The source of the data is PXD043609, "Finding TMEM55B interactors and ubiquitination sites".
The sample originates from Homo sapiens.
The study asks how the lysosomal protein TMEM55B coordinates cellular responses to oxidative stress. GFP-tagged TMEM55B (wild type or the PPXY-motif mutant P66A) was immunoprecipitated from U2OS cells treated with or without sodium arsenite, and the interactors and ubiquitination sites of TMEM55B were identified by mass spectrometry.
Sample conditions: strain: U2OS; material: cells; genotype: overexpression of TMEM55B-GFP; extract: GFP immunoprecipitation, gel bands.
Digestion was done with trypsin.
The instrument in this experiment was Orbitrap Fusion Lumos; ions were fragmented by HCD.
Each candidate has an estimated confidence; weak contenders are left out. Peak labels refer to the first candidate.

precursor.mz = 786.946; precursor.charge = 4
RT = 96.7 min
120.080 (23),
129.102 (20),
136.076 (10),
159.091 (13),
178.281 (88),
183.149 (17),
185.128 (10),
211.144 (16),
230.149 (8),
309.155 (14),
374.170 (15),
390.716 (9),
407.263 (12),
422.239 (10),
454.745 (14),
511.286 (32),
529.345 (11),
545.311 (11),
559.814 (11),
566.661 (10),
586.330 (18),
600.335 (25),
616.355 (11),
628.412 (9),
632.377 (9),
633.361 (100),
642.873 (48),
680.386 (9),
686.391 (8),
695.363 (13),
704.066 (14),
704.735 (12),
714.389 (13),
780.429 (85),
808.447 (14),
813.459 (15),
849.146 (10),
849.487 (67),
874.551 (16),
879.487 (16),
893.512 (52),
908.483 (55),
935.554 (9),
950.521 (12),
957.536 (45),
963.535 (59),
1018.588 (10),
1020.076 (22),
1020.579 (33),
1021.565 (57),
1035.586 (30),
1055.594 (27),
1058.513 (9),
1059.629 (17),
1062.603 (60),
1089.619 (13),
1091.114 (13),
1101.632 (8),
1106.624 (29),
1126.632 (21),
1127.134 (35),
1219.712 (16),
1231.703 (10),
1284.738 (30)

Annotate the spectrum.
407.263 (y3) | 633.361 (y5) | 780.429 (y6) | 390.716 (y6²⁺) | 893.512 (y7) | 1035.586 (y9) | 1106.624 (y10) | 1219.712 (y11) | 957.536 (y17²⁺) | 1062.603 (y19²⁺) | 849.146 (y23³⁺) | 230.149 (b2) | 600.335 (b6) | 908.483 (b9) | 454.745 (b9²⁺) | 1021.565 (b10) | 511.286 (b10²⁺) | 559.814 (b11²⁺) | 1231.703 (b12) | 616.355 (b12²⁺) | 849.487 (b16²⁺) | 566.661 (b16³⁺) | 963.535 (b18²⁺) | 1020.076 (b19²⁺) | 680.386 (b19³⁺) | 1055.594 (b20²⁺) | 704.066 (b20³⁺) | 1091.114 (b21²⁺) | 1126.632 (b22²⁺) | 129.102 (y1-H2O) | 183.149 (int(LP-CO)) | 185.128 (int(LA)) | 211.144 (int(LP)) | 309.155 (int(PPN)) | 374.170 (int(FPE)) | 422.239 (int(PPNL)) | 632.377 (int(PPNLPL)) | 695.363 (int(PVRNPM)) | 120.080 (imm(F)) | 1020.579 (b19²⁺+i) | 1127.134 (b22²⁺+i)

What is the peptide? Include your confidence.
TKVAEAPPNLPLPVRNPMLAAALFPEFLK 99%

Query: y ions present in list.
y3, y5, y6, y7, y9, y10, y11, y17, y19 and y23.

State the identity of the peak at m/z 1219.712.
The signal at m/z 1219.712 is annotated y11: the last 11 residues (LAAALFPEFLK), charge 1+.